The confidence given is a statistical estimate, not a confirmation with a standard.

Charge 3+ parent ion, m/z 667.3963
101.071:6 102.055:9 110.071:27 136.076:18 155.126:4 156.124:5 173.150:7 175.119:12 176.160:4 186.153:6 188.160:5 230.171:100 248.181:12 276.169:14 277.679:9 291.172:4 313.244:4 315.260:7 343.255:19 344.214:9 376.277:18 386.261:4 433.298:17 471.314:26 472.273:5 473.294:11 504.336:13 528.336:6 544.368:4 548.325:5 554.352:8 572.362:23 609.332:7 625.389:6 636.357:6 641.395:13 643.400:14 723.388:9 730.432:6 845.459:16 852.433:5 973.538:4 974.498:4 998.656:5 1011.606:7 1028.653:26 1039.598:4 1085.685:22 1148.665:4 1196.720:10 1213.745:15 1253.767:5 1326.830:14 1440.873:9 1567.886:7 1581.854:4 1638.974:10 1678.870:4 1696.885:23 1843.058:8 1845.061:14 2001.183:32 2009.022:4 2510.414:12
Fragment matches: imm Q 101.071 | cleaved tag 230.171 | b1 344.214 | y1 376.277 | y2 433.298 | y3 548.325 | b5 1028.653 | b8 1253.767 | b11 1567.886 | y12-18 1638.974
First choice: [TMT6plex]-NVLK[TMT6plex]DGPAAQDGK[TMT6plex]
Confidence: 0.99
Also possible: none found
Modifications: a TMT 6/10/11-plex tag on the N-terminus, a TMT 6/10/11-plex tag on K4 and a TMT 6/10/11-plex tag on K13; Explained intensity: 27%; Measured neutral mass: 1999.167 Da; Residues the ladder does not order: V2-D5, G6-A8, A9-Q10

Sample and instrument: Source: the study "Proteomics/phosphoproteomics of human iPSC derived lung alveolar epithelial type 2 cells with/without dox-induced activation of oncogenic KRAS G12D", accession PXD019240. This sample is of Homo sapiens origin. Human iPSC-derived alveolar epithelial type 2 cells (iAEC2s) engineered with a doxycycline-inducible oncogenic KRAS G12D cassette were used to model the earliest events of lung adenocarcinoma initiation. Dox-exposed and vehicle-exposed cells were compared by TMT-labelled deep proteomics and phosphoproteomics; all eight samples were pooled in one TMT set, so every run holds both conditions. The sample: strain: iPSC line with NKX2-1 GFP and SFTPC tdTomato reporters; material: iPSC-derived alveolar epithelial type 2 cells; genotype: doxycycline-inducible KRAS G12D in AAVS1; extract: whole proteome; tmt mix: doxycycline vs vehicle. Peptides were generated by digestion with trypsin. Measured on Q Exactive HF-X. These are deconvoluted peaks, so an ion of higher charge, the precursor included, can appear at its 1+ m/z.